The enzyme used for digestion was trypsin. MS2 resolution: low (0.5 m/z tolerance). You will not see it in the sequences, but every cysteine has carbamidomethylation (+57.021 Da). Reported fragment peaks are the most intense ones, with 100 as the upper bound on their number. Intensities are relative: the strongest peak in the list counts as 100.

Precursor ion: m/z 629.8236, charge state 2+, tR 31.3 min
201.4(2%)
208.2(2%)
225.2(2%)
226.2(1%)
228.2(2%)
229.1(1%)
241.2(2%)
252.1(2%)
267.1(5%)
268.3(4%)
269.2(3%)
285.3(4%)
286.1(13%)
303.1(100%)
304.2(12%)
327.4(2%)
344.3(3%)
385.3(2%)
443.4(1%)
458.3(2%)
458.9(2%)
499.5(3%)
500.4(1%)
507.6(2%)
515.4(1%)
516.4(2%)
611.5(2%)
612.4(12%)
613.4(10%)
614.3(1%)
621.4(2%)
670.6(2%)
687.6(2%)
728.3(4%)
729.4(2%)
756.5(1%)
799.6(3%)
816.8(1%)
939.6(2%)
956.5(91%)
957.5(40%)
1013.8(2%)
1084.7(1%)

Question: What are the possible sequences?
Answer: VEDVERLDQR (99%)

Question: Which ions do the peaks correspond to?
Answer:
* 303.1 = y(2)
* 956.5 = b(8)
* 957.5 = b(8) isotope
* 286.1 = y(2)-NH3
* 285.3 = y(2)-H2O
* 728.3 = b(6)
* 799.6 = y(6)-NH3
* 458.3 = y(7)^2
* 729.4 = b(6) isotope

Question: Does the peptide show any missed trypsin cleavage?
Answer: 1, located after R6.

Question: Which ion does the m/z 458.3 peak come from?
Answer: m/z 458.3 is y(7)^2: the last 7 residues (VERLDQR), charge 2+.

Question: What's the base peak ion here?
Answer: What appears at m/z 303.1 is y(2), namely the last 2 residues (QR), charge 1+.

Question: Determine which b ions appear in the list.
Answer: b6 and b8.